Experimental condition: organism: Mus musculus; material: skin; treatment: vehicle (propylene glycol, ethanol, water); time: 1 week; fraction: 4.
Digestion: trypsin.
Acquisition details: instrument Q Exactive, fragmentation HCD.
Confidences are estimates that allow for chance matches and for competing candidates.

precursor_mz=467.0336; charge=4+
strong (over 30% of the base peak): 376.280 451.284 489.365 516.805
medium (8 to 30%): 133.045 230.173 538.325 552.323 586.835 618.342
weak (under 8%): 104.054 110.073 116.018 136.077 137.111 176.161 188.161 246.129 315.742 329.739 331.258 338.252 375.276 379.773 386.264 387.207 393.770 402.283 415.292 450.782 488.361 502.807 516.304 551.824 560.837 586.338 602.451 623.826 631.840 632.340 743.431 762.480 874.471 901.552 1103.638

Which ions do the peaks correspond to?
376.280 y1 +K(+229.16); 489.365 y2 +L; 602.451 y3 +L; 762.480 y4 +C(+57.02); 329.739 b2++ +(+229.16)-AK(+229.16); 393.770 b3++ +Q; 901.552 b4 +D; 451.284 b4++; 516.805 b5++ +M; 1103.638 b6 +A; 552.323 b6++; 632.340 b7++ +C(+57.02); 623.826 b7-NH3++; 387.207 internal C(+57.02)LL; 104.054 immonium M; 133.045 immonium C(cam); 230.173 whole tag

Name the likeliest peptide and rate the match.
(+229.16)-AK(+229.16)QDMAC(+57.02)LLK(+229.16), 99%